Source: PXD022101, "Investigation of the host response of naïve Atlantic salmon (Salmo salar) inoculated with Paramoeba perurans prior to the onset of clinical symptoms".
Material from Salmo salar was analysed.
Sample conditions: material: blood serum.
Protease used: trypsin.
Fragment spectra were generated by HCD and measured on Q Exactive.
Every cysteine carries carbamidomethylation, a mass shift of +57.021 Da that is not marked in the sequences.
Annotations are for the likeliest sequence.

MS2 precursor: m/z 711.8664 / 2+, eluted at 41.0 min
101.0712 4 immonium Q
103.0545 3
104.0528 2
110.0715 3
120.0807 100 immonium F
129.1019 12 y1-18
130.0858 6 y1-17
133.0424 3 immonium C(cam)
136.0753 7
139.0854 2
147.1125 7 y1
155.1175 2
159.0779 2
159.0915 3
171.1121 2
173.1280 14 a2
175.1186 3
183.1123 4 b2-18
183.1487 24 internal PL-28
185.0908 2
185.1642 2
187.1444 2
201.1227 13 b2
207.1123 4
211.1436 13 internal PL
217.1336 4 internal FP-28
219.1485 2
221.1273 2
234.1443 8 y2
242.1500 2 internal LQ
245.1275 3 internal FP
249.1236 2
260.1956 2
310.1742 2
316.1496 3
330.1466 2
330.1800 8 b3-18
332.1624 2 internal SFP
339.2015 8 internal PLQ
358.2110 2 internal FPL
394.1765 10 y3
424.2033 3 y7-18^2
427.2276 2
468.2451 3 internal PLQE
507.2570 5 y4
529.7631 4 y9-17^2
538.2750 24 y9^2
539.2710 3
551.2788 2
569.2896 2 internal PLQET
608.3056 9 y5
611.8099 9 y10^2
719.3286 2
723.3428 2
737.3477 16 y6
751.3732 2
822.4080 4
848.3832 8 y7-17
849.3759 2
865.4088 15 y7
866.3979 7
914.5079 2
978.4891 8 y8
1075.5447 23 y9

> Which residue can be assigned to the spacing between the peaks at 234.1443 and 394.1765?
The peaks are 160.0322 apart, matching cysteine (C) with carbamidomethylation with residue mass 160.0306.

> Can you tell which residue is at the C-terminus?
K, that is, lysine.

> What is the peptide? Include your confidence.
* LSFPLQETLCSK, probability 0.99

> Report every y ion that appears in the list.
y1, y2, y3, y4, y5, y6, y7, y8, y9 and y10.

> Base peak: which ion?
m/z 120.0807 is immonium F: the immonium ion of phenylalanine.